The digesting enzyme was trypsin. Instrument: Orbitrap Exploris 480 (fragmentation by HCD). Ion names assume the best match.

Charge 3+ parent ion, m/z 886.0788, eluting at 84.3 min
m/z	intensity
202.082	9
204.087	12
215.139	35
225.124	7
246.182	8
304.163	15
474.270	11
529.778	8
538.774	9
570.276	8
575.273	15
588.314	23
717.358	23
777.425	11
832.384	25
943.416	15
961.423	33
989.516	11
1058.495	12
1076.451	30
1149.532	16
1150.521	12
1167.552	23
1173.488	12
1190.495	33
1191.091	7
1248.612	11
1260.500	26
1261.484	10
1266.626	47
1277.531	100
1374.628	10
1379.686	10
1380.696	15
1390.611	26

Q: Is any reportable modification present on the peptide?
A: Yes, the peptide is modified: carbamidomethylation on C10.

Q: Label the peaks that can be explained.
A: 304.163 [y2 +ER], 474.270 [y4 +GI], 588.314 [y5 +N], 717.358 [y6 +E], 832.384 [y7 +D], 961.423 [y8 +E], 1076.451 [y9 +D], 1190.495 [y10 +N], 1277.531 [y11 +S], 1390.611 [y12 +I], 777.425 [b7], 1167.552 [b10 +ETC[+57.0215]], 1266.626 [b11 +V], 1379.686 [b12 +I], 943.416 [y8-H2O], 1173.488 [y10-NH3], 1260.500 [y11-NH3], 225.124 [b2-H2O], 989.516 [b9-H2O], 1149.532 [b10-H2O], 1150.521 [b10-NH3], 575.273 [b10-H2O^2], 1248.612 [b11-H2O], 215.139 [a2], 202.082 [int. SN], 1380.696 [b12 isotope]

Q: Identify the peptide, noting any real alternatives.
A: {"EIGNLLHETC[+57.0215]VISNDEDENGIER": "99%"}

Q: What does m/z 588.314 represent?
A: Peak at m/z 588.314, assigned y5: the last 5 residues (NGIER), charge 1+.

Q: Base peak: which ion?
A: What appears at m/z 1277.531 is y11, namely the last 11 residues (SNDEDENGIER), charge 1+.

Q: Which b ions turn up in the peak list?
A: b7, b10, b11 and b12.

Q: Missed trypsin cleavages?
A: The peptide contains none.